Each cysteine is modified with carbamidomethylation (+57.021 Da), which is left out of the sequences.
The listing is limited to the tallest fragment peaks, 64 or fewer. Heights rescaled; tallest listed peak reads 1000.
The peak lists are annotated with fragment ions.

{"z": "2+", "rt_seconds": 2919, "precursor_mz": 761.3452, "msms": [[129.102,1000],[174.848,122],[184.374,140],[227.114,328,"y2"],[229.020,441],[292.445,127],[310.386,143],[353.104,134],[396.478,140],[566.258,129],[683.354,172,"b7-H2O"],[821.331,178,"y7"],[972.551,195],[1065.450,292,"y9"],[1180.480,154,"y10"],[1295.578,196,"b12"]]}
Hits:
1. KAAADLMAYCEAHA | fairly confident
Molecular formula: C64H100N18O21S2; Precursor mass error: +0.4 ppm; Explained intensity: 34%; Backbone bonds with an ion: 4 of 13; Protein match: Guanine nucleotide-binding protein G(I)/G(S)/G(O) subunit gamma-2 (GNG2, P59768); Protein positions: 32-45; Protein's organism: Homo sapiens; Precursor neutral mass: 1520.676 Da; Stretches of unproven order: K1-A4, L6-M7, A8-A12, H13-A14

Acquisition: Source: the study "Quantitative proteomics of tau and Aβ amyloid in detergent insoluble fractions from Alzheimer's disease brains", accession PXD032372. Biological source: Homo sapiens. Recorded for this sample: material: frontal cortex; clinical group: Alzheimer's disease. The proteins were cleaved with Lys-N. Spectra were recorded on Orbitrap Eclipse using HCD fragmentation.